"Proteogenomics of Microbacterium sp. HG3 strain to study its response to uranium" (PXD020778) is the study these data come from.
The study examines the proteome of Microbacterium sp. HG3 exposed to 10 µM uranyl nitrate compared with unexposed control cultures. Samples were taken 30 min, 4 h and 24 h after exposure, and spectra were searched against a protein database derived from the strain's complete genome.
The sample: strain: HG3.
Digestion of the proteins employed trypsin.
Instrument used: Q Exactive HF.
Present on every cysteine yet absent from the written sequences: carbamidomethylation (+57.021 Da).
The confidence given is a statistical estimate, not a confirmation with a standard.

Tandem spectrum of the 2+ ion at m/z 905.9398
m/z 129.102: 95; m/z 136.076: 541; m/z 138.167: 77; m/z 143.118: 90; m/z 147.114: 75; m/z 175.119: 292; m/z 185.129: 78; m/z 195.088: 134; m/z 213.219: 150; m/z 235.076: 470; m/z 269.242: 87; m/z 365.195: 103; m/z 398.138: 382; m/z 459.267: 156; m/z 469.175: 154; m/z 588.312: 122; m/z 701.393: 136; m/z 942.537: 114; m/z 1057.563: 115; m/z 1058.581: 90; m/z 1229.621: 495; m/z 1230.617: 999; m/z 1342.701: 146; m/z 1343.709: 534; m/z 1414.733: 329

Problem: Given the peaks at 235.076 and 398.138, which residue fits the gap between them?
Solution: A gap of 163.062 fits tyrosine (Y), residue mass 163.063.

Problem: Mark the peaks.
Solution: {"136.076": "Imm-Y", "1229.621": "y_11", "235.076": "b_2", "398.138": "b_3", "175.119": "y_1", "459.267": "y_4", "469.175": "b_4", "1342.701": "y_12", "701.393": "y_6", "588.312": "y_5", "1057.563": "y_9", "942.537": "y_8", "185.129": "int AL"}

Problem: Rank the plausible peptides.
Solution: M(ox)SYALGDDQLLEGVQR
Match confidence: confident
Could also be: -

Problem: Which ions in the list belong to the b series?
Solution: b2, b3 and b4.

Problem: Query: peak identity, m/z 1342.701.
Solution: Identity of m/z 1342.701: y_12 - the last 12 residues (LGDDQLLEGVQR), charge 1+.

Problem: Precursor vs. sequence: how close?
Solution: Taking 905.9356 as the calculated m/z, the error equals +4.6 ppm.